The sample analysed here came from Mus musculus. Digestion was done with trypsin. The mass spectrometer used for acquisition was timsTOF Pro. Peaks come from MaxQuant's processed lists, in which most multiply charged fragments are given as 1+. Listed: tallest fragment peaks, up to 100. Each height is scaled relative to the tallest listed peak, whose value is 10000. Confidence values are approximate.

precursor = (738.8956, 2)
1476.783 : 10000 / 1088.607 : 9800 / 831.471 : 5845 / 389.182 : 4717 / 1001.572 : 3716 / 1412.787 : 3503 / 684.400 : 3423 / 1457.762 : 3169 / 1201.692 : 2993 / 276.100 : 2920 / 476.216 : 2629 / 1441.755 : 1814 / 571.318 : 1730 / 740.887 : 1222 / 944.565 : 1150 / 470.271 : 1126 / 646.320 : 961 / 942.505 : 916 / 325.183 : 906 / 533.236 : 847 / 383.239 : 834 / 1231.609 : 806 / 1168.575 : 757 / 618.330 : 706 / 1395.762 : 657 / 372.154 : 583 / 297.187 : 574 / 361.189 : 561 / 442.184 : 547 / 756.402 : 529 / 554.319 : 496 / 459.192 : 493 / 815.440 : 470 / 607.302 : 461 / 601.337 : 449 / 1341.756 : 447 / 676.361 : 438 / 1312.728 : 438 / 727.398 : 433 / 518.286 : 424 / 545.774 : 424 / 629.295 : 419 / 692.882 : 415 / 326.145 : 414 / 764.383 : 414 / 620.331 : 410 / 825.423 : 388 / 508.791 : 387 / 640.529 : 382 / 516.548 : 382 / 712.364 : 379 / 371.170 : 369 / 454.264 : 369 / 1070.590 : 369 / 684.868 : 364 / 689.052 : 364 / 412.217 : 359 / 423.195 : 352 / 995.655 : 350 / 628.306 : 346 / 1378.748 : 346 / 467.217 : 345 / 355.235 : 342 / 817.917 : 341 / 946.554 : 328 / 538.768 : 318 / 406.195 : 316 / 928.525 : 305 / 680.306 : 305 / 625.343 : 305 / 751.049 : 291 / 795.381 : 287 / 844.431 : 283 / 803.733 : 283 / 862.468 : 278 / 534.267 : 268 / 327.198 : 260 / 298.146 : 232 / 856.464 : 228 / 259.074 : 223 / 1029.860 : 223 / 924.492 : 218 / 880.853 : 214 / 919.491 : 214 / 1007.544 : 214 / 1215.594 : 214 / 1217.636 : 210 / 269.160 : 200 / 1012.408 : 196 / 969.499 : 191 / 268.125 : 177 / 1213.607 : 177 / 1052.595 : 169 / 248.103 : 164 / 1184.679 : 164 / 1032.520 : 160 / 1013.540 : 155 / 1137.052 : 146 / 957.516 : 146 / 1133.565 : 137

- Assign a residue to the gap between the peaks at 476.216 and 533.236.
  Spacing 57.020 -> glycine (G), residue mass 57.021.

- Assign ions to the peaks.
  y3	383.24
y4	470.27
y5	571.32
y6	684.40
y7	831.47
y9	1001.57
y10	1088.61
y11	1201.69
b2	276.10
b3	389.18
b4	476.22
b5	533.24
b6	646.32
b11	1231.61
y10-H2O	1070.59
y12-NH3	1312.73
b2-NH3	259.07
b3-H2O	371.17
b3-NH3	372.15
b4-CH4SO	412.22
b4-NH3	459.19
b6-H2O	628.31
b6-NH3	629.30
b11-H2O	1213.61
b11-H2O 2+	607.30
a2	248.10
a3	361.19
a6	618.33
parent	1476.78
internal TSH	326.15

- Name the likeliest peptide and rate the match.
  M(ox)QISGIFLTSHVK, secure, 99%

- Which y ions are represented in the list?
  y3, y4, y5, y6, y7, y9, y10 and y11.